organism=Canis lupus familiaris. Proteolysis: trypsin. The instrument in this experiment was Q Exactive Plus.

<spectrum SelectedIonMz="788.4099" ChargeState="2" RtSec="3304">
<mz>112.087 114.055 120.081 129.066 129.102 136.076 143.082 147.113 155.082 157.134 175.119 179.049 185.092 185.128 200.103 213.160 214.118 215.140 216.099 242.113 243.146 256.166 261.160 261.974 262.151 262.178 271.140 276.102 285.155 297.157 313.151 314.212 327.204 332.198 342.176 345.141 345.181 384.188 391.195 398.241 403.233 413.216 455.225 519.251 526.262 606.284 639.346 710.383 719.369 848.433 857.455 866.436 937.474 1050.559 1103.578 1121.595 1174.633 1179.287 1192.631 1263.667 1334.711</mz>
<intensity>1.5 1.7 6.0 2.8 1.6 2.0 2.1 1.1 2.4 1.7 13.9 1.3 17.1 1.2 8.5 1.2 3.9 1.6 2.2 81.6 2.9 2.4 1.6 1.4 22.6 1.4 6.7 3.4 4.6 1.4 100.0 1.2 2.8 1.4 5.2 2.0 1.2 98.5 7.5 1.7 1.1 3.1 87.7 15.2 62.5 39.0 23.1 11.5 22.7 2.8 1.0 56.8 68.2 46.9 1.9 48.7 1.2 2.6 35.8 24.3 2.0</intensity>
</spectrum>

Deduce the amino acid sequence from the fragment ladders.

The neutral mass of the precursor (m/z 788.4099, 2+) is 1574.805 Da.

Series: y; read from: C-terminus; start: water plus a proton (19.018):
y1 175.119: +156.101 = R
y2 262.151: +87.032 = S
y3 391.195: +129.044 = E
y4 519.251: +128.056 = Q
y5 606.284: +87.033 = S
y6 719.369: +113.085 = L/I
y7 866.436: +147.067 = F
y8 937.474: +71.038 = A
y9 1050.559: +113.085 = L/I
y10 1121.595: +71.036 = A
y11 1192.631: +71.036 = A
y12 1263.667: +71.036 = A
y13 1334.711: +71.044 = A
Last y ion to MH+: 241.10 = an unresolved gap

b fragments, read from the N-terminus, starting with one proton (1.007):
b1 114.055: +113.048 = A with the terminal +42.01
b2 185.092: +71.037 = A
b3 242.113: +57.021 = G
b4 313.151: +71.038 = A
b5 384.188: +71.037 = A
b6 455.225: +71.037 = A
b7 526.262: +71.037 = A
b8 639.346: +113.084 = L/I
b9 710.383: +71.037 = A
b10 857.455: +147.072 = F

The matching sequence is (ac)-AAGAAAALAFLSQESR, which has a calculated mass of 1574.805 Da. Caveat: nothing in these steps tells L from I.

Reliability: 99%
Peaks accounted for: 112.09 = Imm-R-NH3 | 114.06 = b1 | 120.08 = Imm-F | 129.07 = int AG | 143.08 = int AA | 157.13 = int AL-CO | 175.12 = y1 | 185.09 = b2 | 185.13 = int AL | 200.10 = int AGA | 214.12 = a3 | 216.10 = int SQ | 242.11 = b3 | 256.17 = int AAL | 261.16 = int FL | 262.15 = y2 | 271.14 = int AGAA | 285.16 = a4 | 313.15 = b4 | 327.20 = int AAAL | 332.20 = int LAF | 345.14 = int SQE | 384.19 = b5 | 391.20 = y3 | 403.23 = int ALAF | 455.23 = b6 | 519.25 = y4 | 526.26 = b7 | 606.28 = y5 | 639.35 = b8 | 710.38 = b9 | 719.37 = y6 | 848.43 = y7-H2O | 857.46 = b10 | 866.44 = y7 | 937.47 = y8 | 1050.56 = y9 | 1103.58 = y10-H2O | 1121.60 = y10 | 1192.63 = y11 | 1263.67 = y12 | 1334.71 = y13